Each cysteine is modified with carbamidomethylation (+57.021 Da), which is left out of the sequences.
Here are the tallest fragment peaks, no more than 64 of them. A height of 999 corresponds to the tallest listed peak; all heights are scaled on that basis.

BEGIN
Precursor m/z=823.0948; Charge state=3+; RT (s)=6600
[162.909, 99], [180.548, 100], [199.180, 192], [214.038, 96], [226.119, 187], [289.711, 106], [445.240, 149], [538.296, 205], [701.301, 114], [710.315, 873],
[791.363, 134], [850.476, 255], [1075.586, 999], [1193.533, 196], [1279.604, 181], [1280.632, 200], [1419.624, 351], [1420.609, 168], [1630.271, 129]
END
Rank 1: EGPMIHSGSVVGAGLPQFQSISLR
Match confidence: 60%
Close rivals: none found
Observed mass: 2466.263 Da
Interpreted peaks: y9+ at 1075.59, y7+ at 850.48, y9++ at 538.30, b14+ at 1279.60, b8-H2O+ at 791.36

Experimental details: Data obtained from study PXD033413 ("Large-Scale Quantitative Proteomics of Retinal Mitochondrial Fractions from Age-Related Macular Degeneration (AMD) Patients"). The sample originates from Homo sapiens. Experimental condition: material: retinal pigment epithelium, organelle-enriched fraction; clinical group: early AMD (Minnesota Grading System stage 2). The digestion used trypsin. Source instrument: Orbitrap Fusion Lumos.